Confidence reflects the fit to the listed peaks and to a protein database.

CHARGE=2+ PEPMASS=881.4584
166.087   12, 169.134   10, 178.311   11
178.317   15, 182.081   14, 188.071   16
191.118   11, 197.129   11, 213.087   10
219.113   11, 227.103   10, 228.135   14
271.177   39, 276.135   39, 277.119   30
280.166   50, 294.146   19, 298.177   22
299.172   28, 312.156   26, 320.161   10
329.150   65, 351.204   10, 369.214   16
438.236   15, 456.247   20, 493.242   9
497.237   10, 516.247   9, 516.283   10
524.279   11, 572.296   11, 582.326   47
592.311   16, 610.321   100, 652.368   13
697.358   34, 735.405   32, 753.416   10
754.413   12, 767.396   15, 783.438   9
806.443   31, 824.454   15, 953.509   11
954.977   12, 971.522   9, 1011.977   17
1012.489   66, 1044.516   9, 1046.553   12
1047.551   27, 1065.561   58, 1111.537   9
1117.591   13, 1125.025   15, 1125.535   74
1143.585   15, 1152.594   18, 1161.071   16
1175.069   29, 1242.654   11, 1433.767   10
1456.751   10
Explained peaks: 182.08 y1 +Y | 329.15 y2 +F | 697.36 y6 | 1152.59 y11 | 299.17 b4 | 610.32 b7 +PDV | 806.44 b9 +PV | 1065.56 b12 +TSA | 1433.77 b16 | 493.24 b6-H2O | 592.31 b7-H2O | 1047.55 b12-H2O | 271.18 a4 | 582.33 a7 | 228.14 GGL internal | 280.17 PVT-H2O internal | 298.18 PVT internal | 312.16 PDV internal | 320.16 TAF internal | 369.21 APVT internal | 456.25 PVTSA internal | 516.28 PVTAF internal
Best hit: AGGLPDVPVTSAPVTAFY
Probability correct: 90%
Alternatives: none in contention
Calculated monoisotopic mass: 1760.8985 Da
Matched intensity: 48%
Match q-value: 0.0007
Protein match: Growth arrest-specific protein 6 (GAS6, Q14393)
Residues: 623-640

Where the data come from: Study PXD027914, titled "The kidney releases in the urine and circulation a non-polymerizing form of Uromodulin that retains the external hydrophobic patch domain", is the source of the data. Sampled organism(s): Homo sapiens. Sample details: method: Orbitrap Fusion Lumos, chymotrypsin digest, EThcD. Protein digestion was performed with chymotrypsin. Fragmentation technique: HCD.